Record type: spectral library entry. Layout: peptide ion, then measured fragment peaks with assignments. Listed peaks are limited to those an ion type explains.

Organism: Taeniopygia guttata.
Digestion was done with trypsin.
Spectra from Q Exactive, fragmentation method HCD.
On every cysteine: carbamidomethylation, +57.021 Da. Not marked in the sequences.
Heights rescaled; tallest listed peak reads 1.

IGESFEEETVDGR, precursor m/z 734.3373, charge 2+
102.055 0.25 immonium E
120.081 1.00 immonium F
143.118 0.09 a2
171.113 0.49 b2
175.120 0.21 y1
187.072 0.25 int GE
207.113 0.18 int SF-CO
232.140 0.48 y2
235.106 0.19 int SF
256.094 0.08 int GES-H2O
274.103 0.11 int GES
300.154 0.10 b3
421.170 0.07 int GESF
547.285 0.12 y5
676.319 0.29 y6
805.373 0.43 y7
934.414 0.56 y8
1081.470 0.29 y9
1168.506 0.23 y10
1218.533 0.07 b11-H2O
1354.572 0.27 y12
Chance of being right: 99%